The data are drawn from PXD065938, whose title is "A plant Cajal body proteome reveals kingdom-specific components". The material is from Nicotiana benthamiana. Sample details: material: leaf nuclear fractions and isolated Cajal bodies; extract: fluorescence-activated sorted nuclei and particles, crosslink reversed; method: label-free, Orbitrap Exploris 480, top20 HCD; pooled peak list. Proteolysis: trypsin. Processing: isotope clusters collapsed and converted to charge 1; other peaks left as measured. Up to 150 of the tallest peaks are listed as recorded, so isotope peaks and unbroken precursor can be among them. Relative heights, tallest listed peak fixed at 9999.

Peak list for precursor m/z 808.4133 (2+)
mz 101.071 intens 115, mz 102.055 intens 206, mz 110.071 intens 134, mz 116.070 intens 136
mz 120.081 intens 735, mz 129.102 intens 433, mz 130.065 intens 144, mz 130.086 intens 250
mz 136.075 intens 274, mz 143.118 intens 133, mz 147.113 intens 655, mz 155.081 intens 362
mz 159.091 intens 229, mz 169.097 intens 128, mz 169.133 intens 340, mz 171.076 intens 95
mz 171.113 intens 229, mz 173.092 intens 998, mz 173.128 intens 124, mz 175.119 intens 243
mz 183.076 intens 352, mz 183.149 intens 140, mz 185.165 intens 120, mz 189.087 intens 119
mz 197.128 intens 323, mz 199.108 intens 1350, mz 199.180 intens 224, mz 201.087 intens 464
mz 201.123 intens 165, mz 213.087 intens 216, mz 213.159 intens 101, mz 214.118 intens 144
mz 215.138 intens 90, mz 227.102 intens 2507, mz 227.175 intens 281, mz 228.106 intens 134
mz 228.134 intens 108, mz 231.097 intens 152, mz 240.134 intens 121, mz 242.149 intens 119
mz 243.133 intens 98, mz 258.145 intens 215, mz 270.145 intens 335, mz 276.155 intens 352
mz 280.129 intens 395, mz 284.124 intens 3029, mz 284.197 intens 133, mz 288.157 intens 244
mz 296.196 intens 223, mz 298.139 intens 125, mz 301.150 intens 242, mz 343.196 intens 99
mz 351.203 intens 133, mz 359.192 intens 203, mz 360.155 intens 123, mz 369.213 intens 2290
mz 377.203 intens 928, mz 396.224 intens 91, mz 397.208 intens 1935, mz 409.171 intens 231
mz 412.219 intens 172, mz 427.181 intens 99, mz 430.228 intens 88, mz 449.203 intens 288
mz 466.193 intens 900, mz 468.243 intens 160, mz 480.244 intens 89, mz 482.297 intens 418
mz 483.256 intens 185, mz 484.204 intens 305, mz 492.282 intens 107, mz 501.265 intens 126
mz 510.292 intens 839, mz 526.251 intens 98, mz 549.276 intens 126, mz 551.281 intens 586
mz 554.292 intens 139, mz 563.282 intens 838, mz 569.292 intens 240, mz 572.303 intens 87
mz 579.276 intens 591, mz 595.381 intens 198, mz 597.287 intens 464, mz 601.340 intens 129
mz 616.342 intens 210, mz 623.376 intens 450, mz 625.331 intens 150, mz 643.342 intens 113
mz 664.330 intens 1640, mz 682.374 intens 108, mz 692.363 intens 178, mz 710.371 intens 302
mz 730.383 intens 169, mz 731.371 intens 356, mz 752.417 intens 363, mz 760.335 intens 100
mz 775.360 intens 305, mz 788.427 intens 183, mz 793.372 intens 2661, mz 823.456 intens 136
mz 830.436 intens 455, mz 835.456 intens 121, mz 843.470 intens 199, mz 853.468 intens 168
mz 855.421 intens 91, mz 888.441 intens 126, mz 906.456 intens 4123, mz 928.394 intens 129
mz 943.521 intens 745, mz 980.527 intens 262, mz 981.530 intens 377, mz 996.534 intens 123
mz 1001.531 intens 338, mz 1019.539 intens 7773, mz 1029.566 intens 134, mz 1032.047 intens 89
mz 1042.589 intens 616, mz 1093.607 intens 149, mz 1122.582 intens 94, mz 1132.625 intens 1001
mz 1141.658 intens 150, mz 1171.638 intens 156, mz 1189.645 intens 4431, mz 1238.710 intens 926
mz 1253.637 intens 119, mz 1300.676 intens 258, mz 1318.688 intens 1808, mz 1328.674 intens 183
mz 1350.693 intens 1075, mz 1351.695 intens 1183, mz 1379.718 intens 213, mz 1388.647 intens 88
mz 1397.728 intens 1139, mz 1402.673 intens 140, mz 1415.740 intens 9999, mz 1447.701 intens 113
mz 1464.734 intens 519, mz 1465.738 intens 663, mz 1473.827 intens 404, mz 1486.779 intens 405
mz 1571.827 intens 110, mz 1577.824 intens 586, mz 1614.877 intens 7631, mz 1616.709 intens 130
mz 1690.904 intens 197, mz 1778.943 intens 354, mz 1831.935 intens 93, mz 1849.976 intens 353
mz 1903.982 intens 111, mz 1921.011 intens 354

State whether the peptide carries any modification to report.
No, there is none to report.

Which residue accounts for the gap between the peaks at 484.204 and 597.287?
The distance between the peaks is 113.083, which fits the residue mass of leucine or isoleucine (L/I), 113.084.

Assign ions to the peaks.
102.055,a1
129.102,y1-H2O
130.086,y1-NH3
143.118,internal-GI-CO
147.113,y1
159.091,immonium W
169.097,internal-AP
171.113,internal-GI
173.092,a2
183.076,b2-H2O
199.108,internal-PE-CO
199.180,internal-IL-CO
201.087,b2
213.087,internal-ET-H2O
215.138,internal-LE-CO
227.102,internal-PE
227.175,internal-IL
228.106,internal-PE isotope
231.097,internal-ET
243.133,internal-LE
258.145,y2-H2O
270.145,a3
276.155,y2
280.129,b3-H2O
284.124,internal-PEG
284.197,internal-GIL
298.139,b3
359.192,y3-H2O
377.203,y3
397.208,internal-PEGI
409.171,b4-H2O
427.181,b4
466.193,b5-H2O
484.204,b5
501.265,y8-H2O++
510.292,internal-PEGIL
563.282,y4
569.292,a6
579.276,b6-H2O
597.287,b6
623.376,internal-PEGILL
664.330,y5
682.374,a7
692.363,b7-H2O
710.371,b7
775.360,y6-H2O
793.372,y6
823.456,b8
888.441,y7-H2O
906.456,y7
1001.531,y8-H2O
1019.539,y8
1132.625,y9
1171.638,y10-H2O
1189.645,y10
1300.676,y11-H2O
1318.688,y11
1397.728,y12-H2O
1415.740,y12
1486.779,y13

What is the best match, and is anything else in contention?
EAPEGILLETWTEK
Match probability: 99%

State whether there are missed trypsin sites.
It has none.

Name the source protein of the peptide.
FACT complex subunit (LOC104221634, A0A1U7VSZ8, Nicotiana sylvestris), residues 164 to 177; the same sequence is also encoded elsewhere (other genes: 2).

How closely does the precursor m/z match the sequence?
The computed m/z is 808.4143; the error is therefore -1.3 ppm.